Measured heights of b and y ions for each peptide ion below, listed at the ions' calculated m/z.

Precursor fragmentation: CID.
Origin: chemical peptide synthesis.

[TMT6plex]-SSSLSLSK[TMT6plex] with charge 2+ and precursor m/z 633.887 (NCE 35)
317.202 27 b1
376.276 92 y1
388.758 3 y5 2+
404.234 29 b2
432.274 2 y6 2+
463.308 100 y2
475.790 3 y7 2+
491.266 59 b3
576.392 83 y3
604.350 82 b4
663.424 90 y4
691.382 67 b5
776.508 47 y5
804.466 37 b6
863.540 45 y6
891.498 51 b7
950.572 43 y7

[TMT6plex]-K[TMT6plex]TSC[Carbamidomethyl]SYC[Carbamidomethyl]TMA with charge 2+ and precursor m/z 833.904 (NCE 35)
482.174 3 y4
511.789 11 b5 2+
587.428 10 b1
593.321 21 b6 2+
645.237 2 y5
673.336 88 b7 2+
688.476 5 b2
723.860 100 b8 2+
732.269 3 y6
775.508 27 b3
789.380 59 b9 2+
935.538 3 b4
1022.570 8 b5
1185.634 14 b6
1345.664 5 b7
1446.712 2 b8

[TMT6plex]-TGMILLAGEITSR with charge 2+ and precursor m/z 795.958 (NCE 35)
262.151 2 y2
331.218 13 b1
331.677 2 y6 2+
363.199 4 y3
388.239 20 b2
476.283 52 y4
519.280 70 b3
605.325 8 y5
632.364 75 b4
662.347 40 y6
733.384 64 y7
745.448 100 b5
846.468 62 y8
858.532 81 b6
929.569 53 b7
959.552 88 y9
986.591 13 b8
1072.636 47 y10
1115.633 73 b9
1203.677 11 y11
1228.717 20 b10
1260.698 47 y12
1329.765 5 b11
1416.797 8 b12

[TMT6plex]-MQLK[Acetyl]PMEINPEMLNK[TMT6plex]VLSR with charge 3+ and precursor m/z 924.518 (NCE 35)
361.211 7 b1
375.235 2 y3
386.733 4 b4 2+
416.284 2 y5 2+
435.259 2 b5 2+
473.306 6 y6 2+
474.303 5 y4
489.269 21 b2
529.848 4 y7 2+
565.301 1 b7 2+
595.368 13 y8 2+
602.353 20 b3
621.843 4 b8 2+
659.889 3 y9 2+
678.865 4 b9 2+
708.416 43 y10 2+
727.391 2 b10 2+
765.437 18 y11 2+
772.459 100 b4
791.912 4 b11 2+
821.979 21 y12 2+
831.561 5 y5
857.432 5 b12 2+
869.512 5 b5
886.501 20 y13 2+
913.974 4 b13 2+
945.604 12 y6
952.021 5 y14 2+
970.996 3 b14 2+
1000.552 94 b6
1058.688 9 y7
1085.600 30 y16 2+
1129.595 22 b7
1142.142 10 y17 2+
1149.625 11 b15 2+
1189.729 11 y8
1199.159 12 b16 2+
1206.171 7 y18 2+
1242.679 13 b8
1255.701 5 b17 2+
1299.217 11 b18 2+
1318.771 4 y9
1356.722 14 b9
1415.824 29 y10
1529.867 10 y11
1582.817 1 b11
1642.951 3 y12
1771.994 2 y13
1826.942 2 b13
2000.087 3 y15

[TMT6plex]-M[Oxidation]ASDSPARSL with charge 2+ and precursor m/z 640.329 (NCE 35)
375.235 1 y3
377.206 4 b1
448.243 1 b2
531.266 12 b8 2+
535.275 1 b3
543.325 9 y5
574.782 3 b9 2+
630.357 100 y6
650.302 49 b4
737.334 6 b5
745.384 2 y7
832.416 3 y8
903.453 6 y9
905.424 2 b7
1061.525 2 b8

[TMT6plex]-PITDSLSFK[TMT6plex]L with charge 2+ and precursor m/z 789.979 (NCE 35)
327.223 1 b1
440.307 16 b2
489.360 14 y2
541.355 9 b3
636.428 14 y3
656.382 100 b4
723.460 45 y4
724.432 63 b9 2+
743.414 12 b5
836.544 9 y5
856.498 14 b6
923.576 92 y6
943.530 10 b7
1038.603 14 y7
1090.598 5 b8
1139.651 30 y8
1252.735 5 y9

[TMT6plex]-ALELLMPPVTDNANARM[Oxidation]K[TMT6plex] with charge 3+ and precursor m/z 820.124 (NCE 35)
376.276 15 y1
414.291 8 b2
525.290 23 y7 2+
543.334 23 b3
656.418 31 b4
731.388 23 y11 2+
769.502 69 b5
779.914 100 y12 2+
845.434 23 y13 2+
900.543 69 b6
901.976 38 y14 2+
958.518 15 y15 2+
1042.047 8 b17 2+
1409.791 8 b11

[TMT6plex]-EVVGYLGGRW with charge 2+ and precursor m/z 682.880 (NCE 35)
359.213 75 b1
458.281 69 b2
475.241 19 y4
557.350 56 b3
580.835 100 b9 2+
588.325 25 y5
614.371 38 b4
751.389 12 y6
777.434 62 b5
808.410 69 y7
890.518 50 b6
907.478 69 y8
947.540 31 b7
1004.561 19 b8
1006.547 69 y9

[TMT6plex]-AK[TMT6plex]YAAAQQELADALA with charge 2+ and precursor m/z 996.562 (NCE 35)
581.853 4 b7 2+
645.882 2 b8 2+
658.465 1 b2
702.367 1 y7
710.403 15 b9 2+
766.945 26 b10 2+
802.464 24 b11 2+
821.529 2 b3
830.425 2 y8
846.462 2 y14 2+
859.978 100 b12 2+
892.566 4 b4
895.496 61 b13 2+
952.038 41 b14 2+
963.603 15 b5
1034.640 2 b6
1162.698 3 b7
1290.757 1 b8
1419.800 1 b9
1532.884 2 b10

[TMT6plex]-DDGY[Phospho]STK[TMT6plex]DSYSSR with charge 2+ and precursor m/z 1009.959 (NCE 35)
345.197 20 b1
349.183 2 y3
460.224 55 b2
512.246 4 y4
517.246 2 b3
536.285 1 y7 2+
599.278 100 y5
714.305 11 y6
754.340 1 b9 2+
760.275 3 b4
780.351 38 y11 2+
835.871 1 b10 2+
837.864 59 y12 2+
847.307 2 b5
879.387 1 b11 2+
922.903 12 b12 2+
948.355 6 b6
1071.563 5 y7
1172.611 4 y8
1259.643 4 y9
1305.613 6 b7
1420.640 64 b8
1502.673 1 y10
1559.694 52 y11
1670.735 2 b10
1674.721 21 y12
1844.799 3 b12

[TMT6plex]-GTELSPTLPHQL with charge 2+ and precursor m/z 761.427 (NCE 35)
260.160 3 y2
397.219 6 y3
494.272 34 y4
503.290 1 y9 2+
517.282 7 b3
607.356 3 y5
618.335 5 y11 2+
630.366 8 b4
631.851 31 b10 2+
695.880 71 b11 2+
708.404 6 y6
717.398 22 b5
805.457 6 y7
814.451 1 b6
892.489 5 y8
915.498 12 b7
1005.573 4 y9
1028.583 100 b8
1125.635 2 b9
1262.694 5 b10

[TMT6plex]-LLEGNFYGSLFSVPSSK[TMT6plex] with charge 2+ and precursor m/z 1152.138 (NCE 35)
343.254 2 b1
376.276 3 y1
456.338 5 b2
463.308 4 y2
550.340 3 y3
585.381 11 b3
642.402 3 b4
647.393 100 y4
746.461 9 y5
756.445 9 b5
833.493 16 y6
903.514 13 b6
980.561 15 y7
1066.577 16 b7
1093.646 6 y8
1123.599 7 b8
1180.677 4 y9
1210.631 9 b9
1237.699 15 y10
1323.715 12 b10
1400.762 11 y11
1470.783 19 b11
1547.831 5 y12
1557.815 15 b12
1656.883 24 b13
1661.874 2 y13
1718.895 9 y14
1840.968 1 b15
1847.938 3 y15
1961.022 2 y16

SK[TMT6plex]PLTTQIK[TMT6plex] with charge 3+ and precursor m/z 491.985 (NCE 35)
271.679 1 b3 2+
309.213 6 y3 2+
328.221 5 b4 2+
359.737 10 y4 2+
376.276 85 y1
378.744 14 b5 2+
410.260 10 y5 2+
429.268 13 b6 2+
445.297 47 b2
466.803 6 y6 2+
489.360 3 y2
515.329 33 y7 2+
542.350 3 b3
549.840 100 b8 2+
617.418 18 y3
655.434 11 b4
718.466 7 y4
756.482 9 b5
819.514 6 y5
857.529 3 b6

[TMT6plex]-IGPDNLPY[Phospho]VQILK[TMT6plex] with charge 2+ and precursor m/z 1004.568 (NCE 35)
343.254 17 b1
376.276 26 y1
400.276 10 b2
489.360 24 y2
497.328 3 b3
585.330 4 y7 2+
602.444 11 y3
612.355 100 b4
698.894 2 y9 2+
726.398 39 b5
730.502 11 y4
804.934 2 y11 2+
829.571 7 y5
833.444 6 y12 2+
839.482 90 b6
936.535 3 b7
1072.600 9 y6
1169.653 99 y7
1179.565 3 b8
1278.633 7 b9
1282.737 23 y8
1396.780 70 y9
1406.692 7 b10
1511.807 5 y10
1519.776 13 b11
1608.860 8 y11
1632.860 22 b12
1665.881 14 y12